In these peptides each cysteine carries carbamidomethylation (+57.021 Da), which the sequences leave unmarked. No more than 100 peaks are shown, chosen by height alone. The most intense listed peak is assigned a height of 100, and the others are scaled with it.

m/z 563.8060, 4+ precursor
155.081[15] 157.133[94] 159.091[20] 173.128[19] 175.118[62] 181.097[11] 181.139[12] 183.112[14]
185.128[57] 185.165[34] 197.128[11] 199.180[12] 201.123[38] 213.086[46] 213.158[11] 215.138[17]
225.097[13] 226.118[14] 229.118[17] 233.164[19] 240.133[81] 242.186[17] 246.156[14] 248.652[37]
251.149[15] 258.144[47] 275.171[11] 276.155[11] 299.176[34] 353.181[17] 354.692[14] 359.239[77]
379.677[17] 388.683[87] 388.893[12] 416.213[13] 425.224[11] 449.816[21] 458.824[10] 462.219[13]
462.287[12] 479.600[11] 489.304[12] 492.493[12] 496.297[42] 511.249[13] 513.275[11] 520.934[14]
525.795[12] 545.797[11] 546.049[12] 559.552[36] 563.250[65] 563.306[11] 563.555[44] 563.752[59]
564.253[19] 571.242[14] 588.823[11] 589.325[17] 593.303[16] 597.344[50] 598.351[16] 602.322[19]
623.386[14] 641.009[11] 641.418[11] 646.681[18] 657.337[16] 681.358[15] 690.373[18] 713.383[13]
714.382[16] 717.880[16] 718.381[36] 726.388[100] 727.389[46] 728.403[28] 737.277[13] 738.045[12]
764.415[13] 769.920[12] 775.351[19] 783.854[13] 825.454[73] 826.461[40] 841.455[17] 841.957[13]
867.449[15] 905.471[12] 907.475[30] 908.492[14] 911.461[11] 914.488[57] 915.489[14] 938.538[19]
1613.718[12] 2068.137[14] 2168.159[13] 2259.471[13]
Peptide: ALEKEAASEKQQLVETHLAR as its M+1 isotope 90%
Mods: none; Chemical formula: C96H163N29O33; Matched intensity: 43%; Residues whose order the peaks leave open: E5-A7, S8-Q11
Explained peaks:
- y1, 175.118
- y2, 246.156
- y3, 359.239
- y4, 496.297
- y4++, 248.652
- y5, 597.344
- y5++, 299.176
- y6, 726.388
- y7, 825.454
- y8, 938.538
- y13++, 769.920
- y16++, 905.471
- y17+++, 646.681
- y19++++, 545.797
- b2, 185.128
- b7, 713.383
- b11++, 593.303
- b12++, 657.337
- y6-H2O++, 354.692
- y10-H2O++, 588.823
- y12-NH3++, 717.880
- a2, 157.133
- prec++++, 563.555
- internal-ASEK, 416.213
- y19++++ isotope, 546.049
- y10-H2O++ isotope, 589.325
- y5 isotope, 598.351
- b7 isotope, 714.382
- y12-NH3++ isotope, 718.381
- y6 isotope, 727.389
- y7 isotope, 826.461

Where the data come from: Species: Homo sapiens. Experimental condition: strain: MDA-MB-231; material: conditioned medium (secretome); method: SILAC, Q Exactive. Peptides were produced with trypsin as the protease. How were the ions fragmented? By HCD.